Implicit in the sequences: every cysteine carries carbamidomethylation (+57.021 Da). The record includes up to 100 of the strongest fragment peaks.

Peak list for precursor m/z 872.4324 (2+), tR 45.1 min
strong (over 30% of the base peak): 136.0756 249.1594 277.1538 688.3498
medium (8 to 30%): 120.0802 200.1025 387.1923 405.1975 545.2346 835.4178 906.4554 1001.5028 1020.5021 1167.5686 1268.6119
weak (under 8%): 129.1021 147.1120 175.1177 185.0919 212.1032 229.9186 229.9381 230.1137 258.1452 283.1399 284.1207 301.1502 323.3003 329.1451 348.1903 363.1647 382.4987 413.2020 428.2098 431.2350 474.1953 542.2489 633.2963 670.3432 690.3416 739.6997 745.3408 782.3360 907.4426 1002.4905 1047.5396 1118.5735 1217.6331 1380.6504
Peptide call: YLAQTFNAFPSVEEK
Match probability: 0.99
Modified residues: none | Formula: C81H118N18O25 | Calculated mass: 1742.8516 Da | Intensity explained: 78% | Measured neutral mass: 1742.850 Da
Fragment ions: F immonium = 120.08, y(1)-H2O = 129.10, Y immonium = 136.08, y(1) = 147.11, int PS = 185.09, int AQ = 200.10, int QT-H2O = 212.10, int QT = 230.11, a(2) = 249.16, y(2)-H2O = 258.15, b(2) = 277.15, int AQT-H2O = 283.14, int AQT = 301.15, b(3) = 348.19, int TFN = 363.16, y(3) = 405.20, int PSVE = 413.20, y(6)-H2O = 670.34, y(6) = 688.35, y(7) = 835.42, y(8) = 906.46, y(9)-H2O = 1002.49, y(9) = 1020.50, y(10) = 1167.57, y(11) = 1268.61

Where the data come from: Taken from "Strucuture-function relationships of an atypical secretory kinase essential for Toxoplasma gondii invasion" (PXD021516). Sample species: Toxoplasma gondii GT1. The proteins were cleaved with trypsin. MS/MS acquired on Q Exactive Plus.